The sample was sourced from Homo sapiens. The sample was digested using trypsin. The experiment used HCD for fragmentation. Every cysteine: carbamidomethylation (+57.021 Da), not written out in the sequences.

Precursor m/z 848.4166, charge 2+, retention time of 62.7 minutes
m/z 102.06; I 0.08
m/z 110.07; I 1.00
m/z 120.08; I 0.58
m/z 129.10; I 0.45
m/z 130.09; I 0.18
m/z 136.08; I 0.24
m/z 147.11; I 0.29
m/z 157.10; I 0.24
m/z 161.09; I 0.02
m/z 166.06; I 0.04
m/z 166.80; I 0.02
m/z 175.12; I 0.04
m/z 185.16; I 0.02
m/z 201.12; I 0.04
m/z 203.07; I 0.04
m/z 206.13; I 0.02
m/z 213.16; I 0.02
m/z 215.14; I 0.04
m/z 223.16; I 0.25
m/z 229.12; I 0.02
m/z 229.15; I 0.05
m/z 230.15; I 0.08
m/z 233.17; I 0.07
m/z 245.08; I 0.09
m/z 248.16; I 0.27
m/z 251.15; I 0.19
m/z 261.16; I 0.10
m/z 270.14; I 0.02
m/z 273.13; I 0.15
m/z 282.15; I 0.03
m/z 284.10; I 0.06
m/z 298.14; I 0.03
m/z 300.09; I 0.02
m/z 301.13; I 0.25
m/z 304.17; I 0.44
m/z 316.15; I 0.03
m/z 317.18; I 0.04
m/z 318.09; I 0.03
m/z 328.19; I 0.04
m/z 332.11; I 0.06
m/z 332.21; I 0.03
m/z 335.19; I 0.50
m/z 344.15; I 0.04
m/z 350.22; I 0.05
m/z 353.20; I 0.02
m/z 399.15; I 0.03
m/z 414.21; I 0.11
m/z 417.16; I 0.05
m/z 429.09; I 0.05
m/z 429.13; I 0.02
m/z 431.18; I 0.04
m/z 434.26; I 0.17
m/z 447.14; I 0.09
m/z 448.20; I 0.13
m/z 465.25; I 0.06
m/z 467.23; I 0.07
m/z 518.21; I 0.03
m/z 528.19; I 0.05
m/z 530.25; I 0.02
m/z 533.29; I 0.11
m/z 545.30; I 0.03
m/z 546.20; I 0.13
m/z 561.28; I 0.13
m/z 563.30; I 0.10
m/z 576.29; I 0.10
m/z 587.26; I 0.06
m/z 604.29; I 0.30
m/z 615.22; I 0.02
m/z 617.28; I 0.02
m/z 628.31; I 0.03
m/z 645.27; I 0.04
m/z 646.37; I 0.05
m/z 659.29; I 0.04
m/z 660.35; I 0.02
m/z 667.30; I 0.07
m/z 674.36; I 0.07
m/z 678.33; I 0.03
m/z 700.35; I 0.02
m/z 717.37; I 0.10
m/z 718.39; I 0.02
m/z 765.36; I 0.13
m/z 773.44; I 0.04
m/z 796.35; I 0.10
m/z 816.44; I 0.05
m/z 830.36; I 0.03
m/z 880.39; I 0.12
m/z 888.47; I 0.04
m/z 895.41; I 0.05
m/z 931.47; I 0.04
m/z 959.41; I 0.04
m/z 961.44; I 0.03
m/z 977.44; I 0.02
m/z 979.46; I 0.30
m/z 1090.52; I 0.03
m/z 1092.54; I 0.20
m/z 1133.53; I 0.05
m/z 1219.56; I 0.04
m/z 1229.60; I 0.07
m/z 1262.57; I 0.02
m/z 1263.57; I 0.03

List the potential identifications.
(carb)-LFYHIVDSDEVSTK (high, 99%)

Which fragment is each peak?
102.06 is imm. E; 110.07 is imm. H; 120.08 is imm. F; 129.10 is a1; 130.09 is y1-NH3; 136.08 is imm. Y; 147.11 is y1; 157.10 is b1; 185.16 is internal IV-CO; 201.12 is internal EV-CO; 203.07 is internal DS; 213.16 is internal IV; 223.16 is internal HI-CO; 229.12 is internal EV; 230.15 is y2-H2O; 245.08 is internal DE; 248.16 is y2; 251.15 is internal HI; 273.13 is internal YH-CO; 298.14 is internal EVS-H2O; 300.09 is internal DSD-H2O; 301.13 is internal YH; 304.17 is b2; 316.15 is internal EVS; 317.18 is y3-H2O; 318.09 is internal DSD; 328.19 is internal IVD; 332.11 is internal SDE; 335.19 is y3; 344.15 is internal DEV; 350.22 is internal HIV; 414.21 is internal YHI; 417.16 is internal VDSD; 431.18 is internal SDEV; 434.26 is y4; 447.14 is internal DSDE; 448.20 is internal FYH; 465.25 is internal HIVD; 467.23 is b3; 545.30 is y5-H2O; 561.28 is internal FYHI; 563.30 is y5; 576.29 is a4; 604.29 is b4; 678.33 is y6; 717.37 is b5; 765.36 is y7; 816.44 is b6; 880.39 is y8; 931.47 is b7; 961.44 is y9-H2O; 979.46 is y9; 1092.54 is y10; 1133.53 is b9; 1229.60 is y11; 1262.57 is b10; 1263.57 is b10 M+1

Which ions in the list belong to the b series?
b1, b2, b3, b4, b5, b6, b7, b9 and b10.

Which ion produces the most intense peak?
Peak at m/z 110.07, assigned imm. H: the immonium ion of histidine.

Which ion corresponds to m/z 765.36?
m/z 765.36 is identified as y7, representing the last 7 residues (SDEVSTK), charge 1+.